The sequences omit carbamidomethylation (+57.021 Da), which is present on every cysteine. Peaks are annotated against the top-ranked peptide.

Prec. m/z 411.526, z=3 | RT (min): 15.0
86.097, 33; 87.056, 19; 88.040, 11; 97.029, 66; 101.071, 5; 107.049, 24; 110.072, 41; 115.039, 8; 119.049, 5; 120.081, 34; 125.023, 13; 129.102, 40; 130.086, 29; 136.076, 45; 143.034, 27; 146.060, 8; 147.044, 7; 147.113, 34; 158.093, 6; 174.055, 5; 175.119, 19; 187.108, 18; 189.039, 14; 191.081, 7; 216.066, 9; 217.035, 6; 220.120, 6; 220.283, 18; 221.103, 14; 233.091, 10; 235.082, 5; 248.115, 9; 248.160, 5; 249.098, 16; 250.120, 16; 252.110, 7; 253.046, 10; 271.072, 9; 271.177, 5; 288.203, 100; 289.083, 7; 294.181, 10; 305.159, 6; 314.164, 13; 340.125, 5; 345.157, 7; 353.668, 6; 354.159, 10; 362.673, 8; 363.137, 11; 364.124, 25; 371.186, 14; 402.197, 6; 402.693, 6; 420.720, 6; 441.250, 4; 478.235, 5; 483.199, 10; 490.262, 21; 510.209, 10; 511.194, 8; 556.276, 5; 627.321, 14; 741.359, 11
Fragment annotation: y1 = 175.119; y2 = 288.203; y4 = 490.262; y5 = 627.321; y5^2 = 314.164; y6 = 741.359; y6^2 = 371.186; y7^2 = 420.720; y8^2 = 478.235; y1-NH3 = 158.093; y2-NH3 = 271.177; y5-H2O^2 = 305.159; y6-NH3^2 = 362.673; a1 = 87.056; a2 = 250.120; int. HSD = 340.125; immonium L/I = 86.097; immonium D = 88.040; immonium H = 110.072; immonium Y = 136.076
Hits:
  NYDVNHSDLR (very strong, 99%)
Modifications: none
Molecular formula: C51H77N17O19
Backbone bonds with an ion: 7 of 9
Protein: Uncharacterized protein (PF3D7_1036900, A0A143ZYL5)
Protein positions: 957-966
Neutral mass: 1231.556 Da
Order not fixed by the main ion series: N1-Y2, S7-D8

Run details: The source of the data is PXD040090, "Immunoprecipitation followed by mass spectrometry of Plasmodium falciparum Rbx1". Species: Plasmodium falciparum 3D7. Conditions of this sample: genotype: episomal PfRbx1-myc expression; treatment: Myc-Trap immunoprecipitation; extract: anti-Myc immunoprecipitate eluate. Proteins were digested with trypsin. The instrument was Q Exactive HF, and the fragmentation method was HCD.